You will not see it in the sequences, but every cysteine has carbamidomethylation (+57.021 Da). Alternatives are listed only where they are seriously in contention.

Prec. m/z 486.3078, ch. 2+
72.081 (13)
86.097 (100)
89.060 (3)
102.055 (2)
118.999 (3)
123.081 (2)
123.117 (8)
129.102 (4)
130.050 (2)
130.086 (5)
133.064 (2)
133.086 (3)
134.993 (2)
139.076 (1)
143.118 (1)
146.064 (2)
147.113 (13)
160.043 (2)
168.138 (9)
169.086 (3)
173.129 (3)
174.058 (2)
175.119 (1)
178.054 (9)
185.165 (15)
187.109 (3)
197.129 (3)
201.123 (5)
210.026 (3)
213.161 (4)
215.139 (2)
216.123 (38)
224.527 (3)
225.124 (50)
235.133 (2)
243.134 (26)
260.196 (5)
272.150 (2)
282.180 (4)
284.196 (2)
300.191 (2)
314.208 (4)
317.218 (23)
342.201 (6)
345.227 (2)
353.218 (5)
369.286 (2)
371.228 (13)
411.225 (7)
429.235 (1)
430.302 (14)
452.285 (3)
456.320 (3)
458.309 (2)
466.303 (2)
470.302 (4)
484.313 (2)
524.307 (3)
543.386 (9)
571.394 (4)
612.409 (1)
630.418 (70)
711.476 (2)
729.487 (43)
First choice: (ac)-SIVSLLGIK, highly likely, 90%
Elemental formula: C45H82N10O13; Calculated mass: 970.6063 Da; Precursor mass error: -5.4 ppm; Explained intensity: 77%; Cleavages seen: 8 of 8; Protein: Histone chaperone ASF1 (ASF1, P32447); Position in protein: 2-10; Stretches of unproven order: none
Assignments:
72.081 (13) (imm(V))
86.097 (100) (imm(L/I))
89.060 (3) (unknown)
102.055 (2) (a1)
118.999 (3) (unknown)
123.081 (2) (unknown)
123.117 (8) (unknown)
129.102 (4) (y1-H2O)
130.050 (2) (b1)
130.086 (5) (y1-NH3)
133.064 (2) (unknown)
133.086 (3) (unknown)
134.993 (2) (unknown)
139.076 (1) (unknown)
143.118 (1) (unknown)
146.064 (2) (unknown)
147.113 (13) (y1)
160.043 (2) (unknown)
168.138 (9) (unknown)
169.086 (3) (unknown)
173.129 (3) (internal SL-CO)
174.058 (2) (unknown)
175.119 (1) (unknown)
178.054 (9) (unknown)
185.165 (15) (internal IV-CO)
187.109 (3) (internal VS)
197.129 (3) (unknown)
201.123 (5) (internal SL)
210.026 (3) (unknown)
213.161 (4) (internal IV)
215.139 (2) (a2)
216.123 (38) (unknown)
224.527 (3) (unknown)
225.124 (50) (b2-H2O)
235.133 (2) (unknown)
243.134 (26) (b2)
260.196 (5) (y2)
272.150 (2) (unknown)
282.180 (4) (unknown)
284.196 (2) (internal LLG)
300.191 (2) (y3-NH3)
314.208 (4) (a3)
317.218 (23) (y3)
342.201 (6) (b3)
345.227 (2) (unknown)
353.218 (5) (unknown)
369.286 (2) (unknown)
371.228 (13) (internal SLLG)
411.225 (7) (b4-H2O)
429.235 (1) (b4)
430.302 (14) (y4)
452.285 (3) (unknown)
456.320 (3) (unknown)
458.309 (2) (unknown)
466.303 (2) (unknown)
470.302 (4) (unknown)
484.313 (2) (unknown)
524.307 (3) (b5-H2O)
543.386 (9) (y5)
571.394 (4) (unknown)
612.409 (1) (y6-H2O)
630.418 (70) (y6)
711.476 (2) (y7-H2O)
729.487 (43) (y7)

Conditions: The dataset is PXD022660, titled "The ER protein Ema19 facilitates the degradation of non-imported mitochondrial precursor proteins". Organisms in this study: Chlamydomonas reinhardtii and Saccharomyces cerevisiae. Protease: trypsin. Measurements were performed with Q Exactive HF as the instrument. Peaks come from MaxQuant's processed lists, in which most multiply charged fragments are given as 1+.